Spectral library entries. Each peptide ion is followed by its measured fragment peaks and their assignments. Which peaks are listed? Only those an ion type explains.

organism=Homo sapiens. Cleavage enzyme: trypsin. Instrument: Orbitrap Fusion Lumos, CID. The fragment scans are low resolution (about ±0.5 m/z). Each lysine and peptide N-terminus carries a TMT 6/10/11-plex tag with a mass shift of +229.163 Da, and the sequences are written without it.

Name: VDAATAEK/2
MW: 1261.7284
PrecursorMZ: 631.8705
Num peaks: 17
329.2 12 b1
376.1 29 y1
444.1 80 b2
445.1 9 b2 isotope
505.2 34 y2
515.1 14 b3
576.1 14 y3
586.2 21 b4
623.0 100 parent-H2O 2+
677.3 17 y4
687.2 10 b5
748.3 14 y5
758.2 9 b6
819.2 53 y6
820.3 16 y6 isotope
887.3 18 b7
934.4 30 y7
Est. probability: 0.99

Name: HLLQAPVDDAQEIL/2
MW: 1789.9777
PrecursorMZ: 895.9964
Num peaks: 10
593.3 3 b3
709.4 19 b11 2+
721.4 6 b4
774.0 100 b12 2+
792.3 13 b5
793.4 5 b5 isotope
830.5 53 b13 2+
988.5 5 b7
999.3 6 y9
1103.5 6 b8
Est. probability: 0.99

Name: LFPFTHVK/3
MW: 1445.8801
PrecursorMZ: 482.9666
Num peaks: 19
294.1 6 b3 2+
306.7 66 y3 2+
343.1 32 b1
357.1 21 y4 2+
376.1 100 y1
377.1 11 y1 isotope
475.2 87 y2
476.1 9 y2 isotope
476.8 74 parent-H2O 3+
486.8 9 b6 2+
490.1 18 b2
536.1 40 b7 2+
612.2 22 y3
713.2 6 y4
734.1 28 b4
735.1 12 b4 isotope
817.3 21 b5-H2O
835.3 56 b5
836.3 12 b5 isotope
Est. probability: 0.99

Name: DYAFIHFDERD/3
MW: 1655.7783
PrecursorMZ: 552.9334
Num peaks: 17
409.5 100 y6 2+
419.1 56 y3
466.6 8 y7 2+
488.8 60 b6 2+
517.1 8 y4-NH3
534.1 26 y4
546.8 10 parent-H2O 3+
579.2 14 b3
619.8 95 b8 2+
681.1 63 y5
682.2 18 y5 isotope
684.2 9 b9 2+
726.2 48 b4
727.3 14 b4 isotope
818.1 38 y6
819.2 8 y6 isotope
839.3 63 b5
Est. probability: 0.99

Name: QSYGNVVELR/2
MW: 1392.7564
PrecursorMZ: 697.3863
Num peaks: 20
288.3 59 y2
358.1 22 b1
417.2 11 a2 or y3
445.1 12 b2
608.3 24 b3
665.4 20 b4
688.2 58 parent-H2O 2+
779.3 19 b5
786.3 17 y7
878.3 37 b6
879.3 9 b6 isotope
949.5 22 y8
977.4 32 b7
978.4 9 b7 isotope
1018.4 9 y9-H2O
1036.4 57 y9
1037.4 18 y9 isotope
1106.4 100 b8
1107.5 33 b8 isotope
1219.5 22 b9
Est. probability: 0.99